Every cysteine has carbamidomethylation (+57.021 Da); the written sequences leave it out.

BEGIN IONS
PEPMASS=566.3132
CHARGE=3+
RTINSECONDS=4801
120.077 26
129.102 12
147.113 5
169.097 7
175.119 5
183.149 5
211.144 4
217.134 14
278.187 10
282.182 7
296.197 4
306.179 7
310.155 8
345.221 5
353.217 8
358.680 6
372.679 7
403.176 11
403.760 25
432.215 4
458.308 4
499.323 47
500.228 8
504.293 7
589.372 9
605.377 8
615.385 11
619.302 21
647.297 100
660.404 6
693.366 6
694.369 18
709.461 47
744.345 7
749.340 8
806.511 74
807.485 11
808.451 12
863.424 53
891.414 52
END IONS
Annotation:
y1 +K 147.113
y5 499.323
y7 +PI 709.461
y8 +P 806.511
y8²⁺ 403.760
b3 +MRD 403.176
b4 +P 500.228
b5 +F 647.297
b6 +P 744.345
b6²⁺ 372.679
b7 +F 891.414
y1-H2O 129.102
a5 619.302
a7 863.424
internal PA 169.097
internal PI-CO 183.149
internal PI 211.144
internal IPA 282.182
internal PALA 353.217
internal PPIPAL 589.372
Proposed peptide: MRDPFPFPPIPALAK
ID confidence: confident
Matched intensity: 74%
Bond coverage: 8 of 14
Species: Sordaria macrospora
Measured neutral mass: 1695.918 Da

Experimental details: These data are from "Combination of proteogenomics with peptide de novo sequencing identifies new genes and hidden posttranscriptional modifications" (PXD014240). The biological material was derived from Sordaria macrospora. Conditions of this sample: strain: R19027 (wild type); genotype: wild type; genome: PRJNA391581; material: mycelium; time: 7 days; medium: BMM liquid medium; method: trypsin digestion, pH 8. Proteins were proteolysed with trypsin.